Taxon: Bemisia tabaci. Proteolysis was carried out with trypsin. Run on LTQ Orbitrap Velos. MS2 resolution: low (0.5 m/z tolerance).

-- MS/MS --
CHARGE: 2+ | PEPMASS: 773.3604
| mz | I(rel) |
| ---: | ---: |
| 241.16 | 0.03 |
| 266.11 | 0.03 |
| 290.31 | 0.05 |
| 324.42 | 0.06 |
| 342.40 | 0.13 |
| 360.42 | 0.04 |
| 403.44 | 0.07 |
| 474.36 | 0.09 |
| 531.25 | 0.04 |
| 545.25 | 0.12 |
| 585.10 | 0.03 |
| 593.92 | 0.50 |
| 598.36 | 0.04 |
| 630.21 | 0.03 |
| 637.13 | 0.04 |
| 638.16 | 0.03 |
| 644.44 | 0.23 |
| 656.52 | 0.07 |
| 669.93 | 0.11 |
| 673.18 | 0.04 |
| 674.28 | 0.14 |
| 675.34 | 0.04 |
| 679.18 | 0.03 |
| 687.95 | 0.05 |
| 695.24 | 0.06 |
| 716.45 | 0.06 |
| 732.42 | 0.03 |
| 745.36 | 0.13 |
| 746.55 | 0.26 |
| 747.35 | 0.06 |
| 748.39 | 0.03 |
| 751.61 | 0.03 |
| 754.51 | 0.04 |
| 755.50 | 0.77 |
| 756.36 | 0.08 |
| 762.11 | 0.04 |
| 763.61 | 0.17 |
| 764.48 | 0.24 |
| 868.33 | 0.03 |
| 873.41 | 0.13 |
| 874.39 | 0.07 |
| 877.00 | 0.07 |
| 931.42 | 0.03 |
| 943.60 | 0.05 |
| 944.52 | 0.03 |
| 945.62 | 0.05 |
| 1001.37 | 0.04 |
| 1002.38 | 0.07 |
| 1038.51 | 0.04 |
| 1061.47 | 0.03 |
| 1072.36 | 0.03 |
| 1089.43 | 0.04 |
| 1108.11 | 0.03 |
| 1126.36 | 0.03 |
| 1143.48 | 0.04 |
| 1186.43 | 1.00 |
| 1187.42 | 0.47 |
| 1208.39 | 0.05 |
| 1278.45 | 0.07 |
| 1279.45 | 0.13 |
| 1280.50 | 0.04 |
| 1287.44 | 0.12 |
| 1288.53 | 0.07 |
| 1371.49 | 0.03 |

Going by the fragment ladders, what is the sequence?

Precursor m/z 773.3604, charge 2+, neutral mass 1544.706 Da.

Start at 19.018 (water plus a proton) and follow the y series from the C-terminus:
y(n) 474.36: +455.34 = a gap, not read here
y(n) 545.25: +70.89 = A
y(n) 674.28: +129.03 = E
y(n) 745.36: +71.08 = A
y(n) 873.41: +128.05 = K/Q
y(n) 1002.38: +128.97 = E
y(n) 1089.43: +87.05 = S
y(n) 1186.43: +97.00 = P
y(n) 1287.44: +101.01 = T
The gap from the last y ion to the whole peptide (MH+) is 258.27, which corresponds to maybe E + E

b ladder as read from the N-terminus, with a proton (1.007) as the base:
b(n) 673.18: +672.17 = a gap, not read here
b(n) 1001.37: +328.19 = a gap, not read here
b(n) 1143.48: +142.11 = maybe A + A
b(n) 1371.49: +228.01 = tentatively D + L/I, or E + V, or M + P, or N + N, order unknown
Mass difference, last b ion to MH+ minus H2O: 156.21 = R

The complement of y 474.36 lies 71.12 from b 1143.48: A

These singly charged ions give only part of the sequence: [258.27]TPSE(K/Q)AEAA[228.01]R.

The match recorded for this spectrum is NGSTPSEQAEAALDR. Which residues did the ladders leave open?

- NGS: calculated 258.096, observed 258.27
- LD: calculated 228.111, observed 228.01
The peptide's calculated mass is 1544.707 Da.

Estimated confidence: 99%
Annotation:
- 474.36: y4
- 545.25: y5
- 674.28: y6
- 745.36: y7
- 873.41: y8
- 1002.38: y9
- 1089.43: y10
- 1186.43: y11
- 593.92: y11²⁺
- 1287.44: y12
- 644.44: y12²⁺
- 687.95: y13²⁺
- 716.45: y14²⁺
- 673.18: b7
- 1001.37: b10
- 1143.48: b12
- 1371.49: b14
- 241.16: b3-H2O
- 1126.36: b12-NH3
- 764.48: prec-H2O²⁺
- 675.34: y6 iso1
- 874.39: y8 iso1
- 1187.42: y11 iso1
- 1288.53: y12 iso1